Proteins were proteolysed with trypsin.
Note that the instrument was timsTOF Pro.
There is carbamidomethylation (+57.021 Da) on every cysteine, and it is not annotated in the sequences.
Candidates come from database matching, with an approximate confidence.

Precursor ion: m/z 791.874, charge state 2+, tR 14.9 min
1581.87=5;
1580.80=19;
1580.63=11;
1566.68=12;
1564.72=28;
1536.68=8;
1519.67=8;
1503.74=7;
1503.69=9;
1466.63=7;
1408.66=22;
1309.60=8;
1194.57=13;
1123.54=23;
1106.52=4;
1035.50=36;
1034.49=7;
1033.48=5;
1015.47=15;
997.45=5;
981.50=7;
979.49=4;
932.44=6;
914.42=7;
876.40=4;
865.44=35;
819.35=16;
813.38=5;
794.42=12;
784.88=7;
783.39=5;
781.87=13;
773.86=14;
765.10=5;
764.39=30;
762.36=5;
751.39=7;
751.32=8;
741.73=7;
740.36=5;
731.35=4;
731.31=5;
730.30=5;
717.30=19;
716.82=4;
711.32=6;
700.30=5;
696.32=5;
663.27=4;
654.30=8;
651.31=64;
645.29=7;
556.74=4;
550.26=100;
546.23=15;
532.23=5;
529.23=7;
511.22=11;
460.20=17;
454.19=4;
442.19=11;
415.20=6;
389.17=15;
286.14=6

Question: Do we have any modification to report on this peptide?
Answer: No, there is none to report.

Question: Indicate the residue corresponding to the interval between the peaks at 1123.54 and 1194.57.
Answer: For a gap of 71.03, the match is alanine (A), with residue mass 71.04.

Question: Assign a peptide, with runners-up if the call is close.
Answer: SSVDASGNTITPYDR
Confidence: 99%

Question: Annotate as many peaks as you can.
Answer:
550.26: y4
651.31: y5
764.39: y6
865.44: y7
979.49: y8
1123.54: y10
1194.57: y11
1309.60: y12
1408.66: y13
389.17: b4
460.20: b5
819.35: b9
932.44: b10
1033.48: b11
1106.52: y10-NH3
696.32: y13-NH3++
442.19: b5-H2O
700.30: b8-H2O
914.42: b10-H2O
1015.47: b11-H2O
286.14: internal-VDA
1034.49: b11 isotope

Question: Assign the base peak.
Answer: The peak at m/z 550.26 comes from y4, that is, the last 4 residues (PYDR), charge 1+.

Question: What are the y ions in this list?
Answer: y4, y5, y6, y7, y8, y10, y11, y12 and y13.

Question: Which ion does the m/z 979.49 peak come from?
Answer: m/z 979.49 is assigned as y8, that is, the last 8 residues (NTITPYDR), charge 1+.

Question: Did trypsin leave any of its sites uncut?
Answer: No missed cleavages.